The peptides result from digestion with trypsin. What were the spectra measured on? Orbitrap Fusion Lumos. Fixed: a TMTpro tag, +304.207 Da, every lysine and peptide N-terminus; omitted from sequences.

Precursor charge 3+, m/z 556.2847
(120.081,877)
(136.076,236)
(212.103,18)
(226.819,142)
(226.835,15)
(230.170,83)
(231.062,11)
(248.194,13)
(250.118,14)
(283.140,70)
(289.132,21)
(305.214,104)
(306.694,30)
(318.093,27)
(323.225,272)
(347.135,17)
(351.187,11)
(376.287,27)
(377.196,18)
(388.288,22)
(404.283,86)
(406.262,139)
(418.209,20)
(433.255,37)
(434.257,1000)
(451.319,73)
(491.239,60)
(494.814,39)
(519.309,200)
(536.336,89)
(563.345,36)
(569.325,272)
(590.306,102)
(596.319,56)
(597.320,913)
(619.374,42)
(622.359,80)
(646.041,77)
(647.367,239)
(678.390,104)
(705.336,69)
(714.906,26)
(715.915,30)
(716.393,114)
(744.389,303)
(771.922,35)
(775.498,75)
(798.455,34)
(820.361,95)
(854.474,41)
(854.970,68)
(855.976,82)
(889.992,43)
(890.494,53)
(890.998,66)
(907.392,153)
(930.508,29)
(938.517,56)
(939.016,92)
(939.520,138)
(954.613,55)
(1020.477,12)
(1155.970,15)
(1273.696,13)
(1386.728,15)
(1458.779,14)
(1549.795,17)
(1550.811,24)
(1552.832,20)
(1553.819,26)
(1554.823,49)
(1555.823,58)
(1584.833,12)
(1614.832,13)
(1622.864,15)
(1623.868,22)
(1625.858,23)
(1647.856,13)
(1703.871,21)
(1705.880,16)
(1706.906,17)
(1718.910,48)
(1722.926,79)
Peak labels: y3 at 377.20; y4 at 491.24; y5 at 590.31; y6 at 705.34; y7 at 820.36; y8 at 907.39; y9 at 1020.48; b1 at 404.28; b2 at 519.31; b3 at 647.37; y2-NH3 at 289.13; a1 at 376.29; a3 at 619.37; cleaved tag at 305.21
Possible identities:
- VDQLSN[+0.9840]DVNAMR (probable, 90%)
Mods: deamidation on N6
Molecular formula: C62[13C]7H116N18[15N]2O25S
Calculated monoisotopic mass: 1665.8317 Da
Error: +0.4 ppm
Matched intensity: 16%
Bond coverage: 9 of 11
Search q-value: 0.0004